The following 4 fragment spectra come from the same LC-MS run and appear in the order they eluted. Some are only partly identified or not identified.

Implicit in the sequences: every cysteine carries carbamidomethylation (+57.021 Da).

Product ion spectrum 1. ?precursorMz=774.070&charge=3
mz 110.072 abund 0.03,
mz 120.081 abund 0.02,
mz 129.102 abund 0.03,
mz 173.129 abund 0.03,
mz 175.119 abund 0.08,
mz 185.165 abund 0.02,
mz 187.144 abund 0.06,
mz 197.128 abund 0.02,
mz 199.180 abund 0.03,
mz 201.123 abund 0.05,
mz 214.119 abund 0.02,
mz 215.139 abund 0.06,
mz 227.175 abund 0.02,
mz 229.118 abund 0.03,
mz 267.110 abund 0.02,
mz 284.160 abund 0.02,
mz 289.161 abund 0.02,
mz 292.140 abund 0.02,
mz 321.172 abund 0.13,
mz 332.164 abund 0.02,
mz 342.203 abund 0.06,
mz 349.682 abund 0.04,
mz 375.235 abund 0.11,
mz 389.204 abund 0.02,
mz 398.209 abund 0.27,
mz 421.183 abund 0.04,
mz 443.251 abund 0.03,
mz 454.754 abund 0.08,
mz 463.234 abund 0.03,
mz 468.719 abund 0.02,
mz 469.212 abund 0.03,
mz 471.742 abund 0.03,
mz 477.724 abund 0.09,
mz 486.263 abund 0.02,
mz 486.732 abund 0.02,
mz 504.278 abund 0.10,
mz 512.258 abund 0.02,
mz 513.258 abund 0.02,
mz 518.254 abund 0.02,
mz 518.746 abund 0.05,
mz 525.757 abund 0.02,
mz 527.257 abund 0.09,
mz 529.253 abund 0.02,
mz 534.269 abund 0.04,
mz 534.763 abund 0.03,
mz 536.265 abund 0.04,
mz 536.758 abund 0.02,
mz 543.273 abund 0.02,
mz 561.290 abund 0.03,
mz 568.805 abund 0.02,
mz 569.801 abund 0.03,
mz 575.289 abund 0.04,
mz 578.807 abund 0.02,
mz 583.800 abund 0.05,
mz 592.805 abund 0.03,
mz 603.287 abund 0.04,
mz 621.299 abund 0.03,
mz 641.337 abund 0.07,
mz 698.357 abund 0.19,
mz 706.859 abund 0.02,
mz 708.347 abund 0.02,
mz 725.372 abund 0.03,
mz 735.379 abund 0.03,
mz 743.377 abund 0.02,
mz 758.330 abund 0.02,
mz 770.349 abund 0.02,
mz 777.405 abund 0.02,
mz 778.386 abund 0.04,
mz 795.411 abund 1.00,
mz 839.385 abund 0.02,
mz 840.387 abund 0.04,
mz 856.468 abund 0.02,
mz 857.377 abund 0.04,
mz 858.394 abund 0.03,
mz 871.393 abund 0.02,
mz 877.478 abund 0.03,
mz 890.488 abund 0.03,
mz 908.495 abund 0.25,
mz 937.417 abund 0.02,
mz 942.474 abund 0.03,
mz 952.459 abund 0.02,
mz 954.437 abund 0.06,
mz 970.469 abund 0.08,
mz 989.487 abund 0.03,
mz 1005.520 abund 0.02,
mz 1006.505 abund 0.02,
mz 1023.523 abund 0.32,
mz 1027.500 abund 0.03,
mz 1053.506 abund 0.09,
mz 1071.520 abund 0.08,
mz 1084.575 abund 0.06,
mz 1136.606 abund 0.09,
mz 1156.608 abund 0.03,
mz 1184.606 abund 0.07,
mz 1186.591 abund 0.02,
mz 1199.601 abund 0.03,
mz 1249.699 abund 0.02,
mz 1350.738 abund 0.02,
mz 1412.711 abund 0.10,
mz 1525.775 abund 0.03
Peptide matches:
1) VNNNRGN[+0.9840]SLTLIDLPGHESLR (35%)
2) VNNN[+0.9840]RGNSLTLIDLPGHESLR (30%)
3) VNN[+0.9840]NRGNSLTLIDLPGHESLR (25%)
Labelled peaks (top candidate):
| m/z | ion |
|---|---|
| 175.119 | y1 |
| 375.235 | y3 |
| 504.278 | y4 |
| 641.337 | y5 |
| 321.172 | y5 2+ |
| 698.357 | y6 |
| 349.682 | y6 2+ |
| 795.411 | y7 |
| 398.209 | y7 2+ |
| 908.495 | y8 |
| 454.754 | y8 2+ |
| 1023.523 | y9 |
| 1136.606 | y10 |
| 568.805 | y10 2+ |
| 1249.699 | y11 |
| 1350.738 | y12 |
| 214.119 | b2 |
| 770.349 | b7 |
| 970.469 | b9 |
| 1071.520 | b10 |
| 536.265 | b10 2+ |
| 1184.606 | b11 |
| 592.805 | b11 2+ |
| 1412.711 | b13 |
| 706.859 | b13 2+ |
| 486.263 | y4-H2O |
| 777.405 | y7-H2O |
| 778.386 | y7-NH3 |
| 389.204 | y7-H2O 2+ |
| 890.488 | y8-H2O |
| 1005.520 | y9-H2O |
| 952.459 | b9-H2O |
| 1053.506 | b10-H2O |
| 527.257 | b10-H2O 2+ |
| 583.800 | b11-H2O 2+ |
| 942.474 | a9 |
| 1156.608 | a11 |
| 173.129 | int. SL-CO |
| 187.144 | int. LT-CO |
| 197.128 | int. LT-H2O |
| 199.180 | int. LI-CO |
| 201.123 | int. SL |
| 215.139 | int. LT |
| 227.175 | int. LI |
| 229.118 | int. ID |
| 267.110 | int. HE |
| 292.140 | int. PGH |
| 342.203 | int. LID |
| 421.183 | int. PGHE |
| 443.251 | int. TLID |
| 621.299 | int. PGHESL |
| 110.072 | imm(H) |

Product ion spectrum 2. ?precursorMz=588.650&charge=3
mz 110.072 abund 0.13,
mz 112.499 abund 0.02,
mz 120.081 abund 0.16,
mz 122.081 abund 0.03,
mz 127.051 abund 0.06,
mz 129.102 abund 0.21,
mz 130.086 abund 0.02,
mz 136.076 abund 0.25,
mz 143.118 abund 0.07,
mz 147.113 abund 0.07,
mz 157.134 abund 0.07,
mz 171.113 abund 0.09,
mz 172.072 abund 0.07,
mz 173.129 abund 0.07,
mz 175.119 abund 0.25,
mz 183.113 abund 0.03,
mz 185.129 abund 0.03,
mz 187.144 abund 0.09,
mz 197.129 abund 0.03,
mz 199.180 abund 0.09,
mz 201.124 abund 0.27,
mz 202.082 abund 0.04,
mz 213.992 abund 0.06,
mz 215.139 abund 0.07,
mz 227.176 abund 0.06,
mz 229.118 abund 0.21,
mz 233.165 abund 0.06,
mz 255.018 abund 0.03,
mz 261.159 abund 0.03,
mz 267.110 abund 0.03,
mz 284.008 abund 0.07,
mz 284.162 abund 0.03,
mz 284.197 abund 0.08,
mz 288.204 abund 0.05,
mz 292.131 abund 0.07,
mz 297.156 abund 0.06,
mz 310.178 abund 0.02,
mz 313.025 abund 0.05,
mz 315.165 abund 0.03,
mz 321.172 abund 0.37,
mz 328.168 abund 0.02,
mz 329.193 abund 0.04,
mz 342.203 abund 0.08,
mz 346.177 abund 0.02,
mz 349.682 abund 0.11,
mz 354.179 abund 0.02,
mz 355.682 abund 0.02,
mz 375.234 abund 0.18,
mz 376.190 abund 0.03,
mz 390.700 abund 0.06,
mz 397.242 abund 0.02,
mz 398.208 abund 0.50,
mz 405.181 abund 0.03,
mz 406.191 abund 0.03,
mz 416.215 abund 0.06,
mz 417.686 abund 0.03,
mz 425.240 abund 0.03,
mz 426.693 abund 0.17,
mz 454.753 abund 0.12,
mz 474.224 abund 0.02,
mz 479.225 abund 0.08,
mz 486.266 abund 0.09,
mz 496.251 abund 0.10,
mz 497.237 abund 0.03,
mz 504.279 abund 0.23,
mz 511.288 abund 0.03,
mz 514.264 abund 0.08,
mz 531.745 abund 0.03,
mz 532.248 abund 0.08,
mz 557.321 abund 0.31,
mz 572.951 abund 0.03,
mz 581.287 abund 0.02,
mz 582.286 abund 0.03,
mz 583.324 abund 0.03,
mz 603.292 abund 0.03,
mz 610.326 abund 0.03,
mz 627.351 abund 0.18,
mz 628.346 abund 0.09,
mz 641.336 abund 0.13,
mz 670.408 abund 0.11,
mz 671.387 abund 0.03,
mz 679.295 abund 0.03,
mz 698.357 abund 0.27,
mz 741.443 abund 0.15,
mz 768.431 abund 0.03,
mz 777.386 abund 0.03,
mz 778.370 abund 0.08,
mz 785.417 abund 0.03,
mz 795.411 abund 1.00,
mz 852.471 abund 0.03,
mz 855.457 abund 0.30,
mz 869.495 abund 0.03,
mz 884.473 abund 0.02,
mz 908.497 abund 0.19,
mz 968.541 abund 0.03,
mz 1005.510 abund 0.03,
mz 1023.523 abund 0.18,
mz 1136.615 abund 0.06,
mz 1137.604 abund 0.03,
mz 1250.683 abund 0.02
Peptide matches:
1) [+42.0106]-GNSLTLIDLPGHESLR (99%)
Matched intensity: 55%
Labelled peaks:
| m/z | ion |
|---|---|
| 175.119 | y1 |
| 288.204 | y2 |
| 375.234 | y3 |
| 504.279 | y4 |
| 641.336 | y5 |
| 321.172 | y5 2+ |
| 698.357 | y6 |
| 349.682 | y6 2+ |
| 795.411 | y7 |
| 398.208 | y7 2+ |
| 908.497 | y8 |
| 454.753 | y8 2+ |
| 1023.523 | y9 |
| 1136.615 | y10 |
| 486.266 | y4-H2O |
| 1005.510 | y9-H2O |
| 497.237 | b5-H2O |
| 610.326 | b6-H2O |
| 173.129 | int. SL-CO |
| 183.113 | int. SL-H2O |
| 187.144 | int. LT-CO |
| 197.129 | int. LT-H2O |
| 199.180 | int. LI-CO |
| 201.124 | int. SL |
| 202.082 | int. NS |
| 215.139 | int. LT |
| 227.176 | int. LI |
| 229.118 | int. ID |
| 267.110 | int. HE |
| 297.156 | int. NSL-H2O |
| 315.165 | int. NSL |
| 342.203 | int. LID |
| 416.215 | int. NSLT |
| 110.072 | imm(H) |

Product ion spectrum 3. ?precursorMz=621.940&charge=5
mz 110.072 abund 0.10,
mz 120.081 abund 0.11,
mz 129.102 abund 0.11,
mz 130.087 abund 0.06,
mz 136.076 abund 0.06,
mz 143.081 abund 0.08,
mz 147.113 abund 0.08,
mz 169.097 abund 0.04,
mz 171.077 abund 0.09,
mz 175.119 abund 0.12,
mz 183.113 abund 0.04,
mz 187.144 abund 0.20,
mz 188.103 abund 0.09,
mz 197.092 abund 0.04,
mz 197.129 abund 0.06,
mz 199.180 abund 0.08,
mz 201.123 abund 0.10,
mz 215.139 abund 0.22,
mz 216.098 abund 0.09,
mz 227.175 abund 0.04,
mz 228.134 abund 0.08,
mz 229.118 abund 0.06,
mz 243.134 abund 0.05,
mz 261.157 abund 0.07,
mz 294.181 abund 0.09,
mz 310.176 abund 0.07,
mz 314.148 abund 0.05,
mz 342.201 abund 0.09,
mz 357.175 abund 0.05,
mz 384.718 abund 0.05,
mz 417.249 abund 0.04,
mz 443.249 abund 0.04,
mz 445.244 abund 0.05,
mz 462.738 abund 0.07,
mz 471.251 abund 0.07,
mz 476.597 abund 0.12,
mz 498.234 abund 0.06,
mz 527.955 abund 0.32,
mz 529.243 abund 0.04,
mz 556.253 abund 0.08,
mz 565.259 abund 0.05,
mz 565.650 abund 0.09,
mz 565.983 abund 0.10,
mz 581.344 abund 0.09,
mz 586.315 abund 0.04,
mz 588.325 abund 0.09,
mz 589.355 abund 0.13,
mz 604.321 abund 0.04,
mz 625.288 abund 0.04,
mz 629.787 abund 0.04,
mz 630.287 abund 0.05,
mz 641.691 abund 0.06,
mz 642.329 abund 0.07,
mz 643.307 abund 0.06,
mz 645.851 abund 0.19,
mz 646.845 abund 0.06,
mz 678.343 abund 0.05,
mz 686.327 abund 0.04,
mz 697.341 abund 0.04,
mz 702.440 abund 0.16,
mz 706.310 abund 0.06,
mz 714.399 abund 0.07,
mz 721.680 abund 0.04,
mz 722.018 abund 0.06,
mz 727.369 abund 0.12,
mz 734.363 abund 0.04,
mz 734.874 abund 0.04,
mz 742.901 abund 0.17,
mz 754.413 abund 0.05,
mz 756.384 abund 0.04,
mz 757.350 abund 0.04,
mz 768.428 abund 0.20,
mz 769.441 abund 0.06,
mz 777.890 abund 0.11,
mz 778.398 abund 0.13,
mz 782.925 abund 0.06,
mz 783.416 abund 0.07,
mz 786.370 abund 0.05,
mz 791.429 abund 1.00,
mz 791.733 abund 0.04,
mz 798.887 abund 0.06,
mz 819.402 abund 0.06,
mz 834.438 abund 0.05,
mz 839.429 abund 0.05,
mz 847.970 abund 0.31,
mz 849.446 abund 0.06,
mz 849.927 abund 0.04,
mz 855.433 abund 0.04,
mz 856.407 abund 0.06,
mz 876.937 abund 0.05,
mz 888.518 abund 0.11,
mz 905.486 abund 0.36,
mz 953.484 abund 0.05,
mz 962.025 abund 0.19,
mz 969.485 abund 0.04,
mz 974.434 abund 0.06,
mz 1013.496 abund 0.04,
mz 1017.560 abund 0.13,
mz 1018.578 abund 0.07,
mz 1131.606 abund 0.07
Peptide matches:
1) VNNNRGNSLTLIDLPGHESLRLQFLER (99%)
Matched intensity: 40%
Labelled peaks:
| m/z | ion |
|---|---|
| 175.119 | y1 |
| 417.249 | y3 |
| 581.344 | y9 2+ |
| 714.399 | y11 2+ |
| 476.597 | y11 3+ |
| 742.901 | y12 2+ |
| 791.429 | y13 2+ |
| 527.955 | y13 3+ |
| 847.970 | y14 2+ |
| 565.650 | y14 3+ |
| 905.486 | y15 2+ |
| 962.025 | y16 2+ |
| 641.691 | y16 3+ |
| 1018.578 | y17 2+ |
| 856.407 | b8 |
| 969.485 | b9 |
| 782.925 | y13-NH3 2+ |
| 197.092 | b2-NH3 |
| 342.201 | int. LID |
| 443.249 | int. TLID |
| 110.072 | imm(H) |
| 120.081 | imm(F) |
| 565.983 | y14 3+ M+1 |

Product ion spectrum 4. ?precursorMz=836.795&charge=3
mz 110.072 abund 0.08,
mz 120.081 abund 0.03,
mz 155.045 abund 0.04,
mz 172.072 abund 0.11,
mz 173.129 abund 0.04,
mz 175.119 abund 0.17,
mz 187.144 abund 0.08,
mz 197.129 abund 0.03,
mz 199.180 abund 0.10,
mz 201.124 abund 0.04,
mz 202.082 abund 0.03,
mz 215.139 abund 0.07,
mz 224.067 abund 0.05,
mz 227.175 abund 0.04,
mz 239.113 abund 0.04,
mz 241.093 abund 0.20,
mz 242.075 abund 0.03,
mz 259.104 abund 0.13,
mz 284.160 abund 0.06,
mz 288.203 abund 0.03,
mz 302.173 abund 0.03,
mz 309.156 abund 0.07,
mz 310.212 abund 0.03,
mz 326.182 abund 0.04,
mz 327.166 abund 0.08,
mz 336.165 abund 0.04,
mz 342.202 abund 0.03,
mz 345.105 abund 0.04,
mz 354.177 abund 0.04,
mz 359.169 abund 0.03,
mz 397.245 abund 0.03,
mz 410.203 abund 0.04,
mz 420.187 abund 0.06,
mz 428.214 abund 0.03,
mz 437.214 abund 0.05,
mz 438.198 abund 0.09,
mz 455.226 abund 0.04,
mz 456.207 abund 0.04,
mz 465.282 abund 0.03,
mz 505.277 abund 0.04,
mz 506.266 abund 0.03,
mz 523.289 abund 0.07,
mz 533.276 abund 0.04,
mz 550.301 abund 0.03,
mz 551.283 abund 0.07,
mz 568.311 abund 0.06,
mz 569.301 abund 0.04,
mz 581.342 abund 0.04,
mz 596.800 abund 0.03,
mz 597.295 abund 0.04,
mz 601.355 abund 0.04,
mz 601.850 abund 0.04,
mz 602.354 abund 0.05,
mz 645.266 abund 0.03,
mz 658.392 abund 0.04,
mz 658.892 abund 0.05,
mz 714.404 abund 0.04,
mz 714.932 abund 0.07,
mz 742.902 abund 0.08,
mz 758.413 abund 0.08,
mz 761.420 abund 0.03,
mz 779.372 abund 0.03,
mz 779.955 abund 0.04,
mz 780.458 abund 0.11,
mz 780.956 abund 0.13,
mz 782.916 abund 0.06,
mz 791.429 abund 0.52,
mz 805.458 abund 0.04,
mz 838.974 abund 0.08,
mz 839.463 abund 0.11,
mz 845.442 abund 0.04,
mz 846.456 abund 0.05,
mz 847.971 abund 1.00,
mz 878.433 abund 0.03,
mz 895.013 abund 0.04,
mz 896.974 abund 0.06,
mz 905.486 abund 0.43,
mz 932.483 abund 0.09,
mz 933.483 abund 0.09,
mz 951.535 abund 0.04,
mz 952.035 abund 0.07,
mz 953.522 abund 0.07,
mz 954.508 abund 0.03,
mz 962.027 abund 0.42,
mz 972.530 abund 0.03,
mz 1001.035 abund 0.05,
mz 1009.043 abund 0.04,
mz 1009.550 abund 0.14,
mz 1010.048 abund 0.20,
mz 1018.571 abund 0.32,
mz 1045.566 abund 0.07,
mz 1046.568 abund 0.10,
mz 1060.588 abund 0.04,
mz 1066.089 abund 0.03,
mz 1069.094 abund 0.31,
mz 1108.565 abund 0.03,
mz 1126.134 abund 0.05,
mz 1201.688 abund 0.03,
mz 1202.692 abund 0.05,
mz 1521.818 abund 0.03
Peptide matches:
1) GNSLTLIDLPGHESLRLQFLER (99%)
Matched intensity: 64%
Labelled peaks:
| m/z | ion |
|---|---|
| 175.119 | y1 |
| 805.458 | y6 |
| 581.342 | y9 2+ |
| 742.902 | y12 2+ |
| 791.429 | y13 2+ |
| 847.971 | y14 2+ |
| 905.486 | y15 2+ |
| 962.027 | y16 2+ |
| 1018.571 | y17 2+ |
| 1069.094 | y18 2+ |
| 172.072 | b2 |
| 259.104 | b3 |
| 1046.568 | b19 2+ |
| 782.916 | y13-NH3 2+ |
| 838.974 | y14-H2O 2+ |
| 839.463 | y14-NH3 2+ |
| 896.974 | y15-NH3 2+ |
| 953.522 | y16-NH3 2+ |
| 1010.048 | y17-NH3 2+ |
| 1060.588 | y18-NH3 2+ |
| 155.045 | b2-NH3 |
| 241.093 | b3-H2O |
| 242.075 | b3-NH3 |
| 354.177 | b4-H2O |
| 455.226 | b5-H2O |
| 456.207 | b5-NH3 |
| 568.311 | b6-H2O |
| 173.129 | int. SL-CO |
| 187.144 | int. LT-CO |
| 197.129 | int. LT-H2O |
| 199.180 | int. LI-CO |
| 201.124 | int. SL |
| 202.082 | int. NS |
| 215.139 | int. LT |
| 227.175 | int. LI |
| 284.160 | int. SLT-H2O |
| 302.173 | int. SLT |
| 342.202 | int. LID |
| 110.072 | imm(H) |
| 120.081 | imm(F) |

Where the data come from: Sample source (organism): Homo sapiens. Proteins were digested with trypsin. The spectra were recorded with HCD fragmentation.